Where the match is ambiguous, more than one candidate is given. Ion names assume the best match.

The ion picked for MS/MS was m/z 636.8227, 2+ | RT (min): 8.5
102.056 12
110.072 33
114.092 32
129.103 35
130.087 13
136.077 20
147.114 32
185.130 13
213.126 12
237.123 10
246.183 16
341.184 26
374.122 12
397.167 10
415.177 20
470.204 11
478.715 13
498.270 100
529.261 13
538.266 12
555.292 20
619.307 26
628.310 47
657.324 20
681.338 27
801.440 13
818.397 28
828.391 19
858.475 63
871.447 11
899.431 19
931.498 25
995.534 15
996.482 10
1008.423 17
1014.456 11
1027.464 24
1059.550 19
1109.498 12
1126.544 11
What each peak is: 147.114 [y1 +K], 246.183 [y2 +V], 858.475 [y9], 995.534 [y10 +H], 498.270 [y10 2+], 555.292 [y11 2+ +N], 415.177 [b3 +YNH], 478.715 [b9 2+], 1027.464 [b10 +A], 1126.544 [b11 +V], 129.103 [y1-H2O], 130.087 [y1-NH3], 397.167 [b3-H2O], 470.204 [b9-NH3 2+], 1109.498 [b11-NH3], 628.310 [prec-NH3 2+], 102.056 [Imm-E], 110.072 [Imm-H], 136.077 [Imm-Y]
Peptide call: YNHGGELNAAVK - 0.99
Formula: C55H85N17O18
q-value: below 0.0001

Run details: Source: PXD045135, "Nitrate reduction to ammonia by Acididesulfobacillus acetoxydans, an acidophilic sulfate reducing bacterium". Origin (species): Acididesulfobacillus acetoxydans. Sample conditions: strain: DSM 29876; material: cells; medium: anoxic basal medium with glycerol and yeast extract; time: mid-exponential phase; treatment: nitrate as electron acceptor (20 mM nitrate). The peptides result from digestion with trypsin. Fragmentation by HCD; spectra measured on Orbitrap Exploris 480.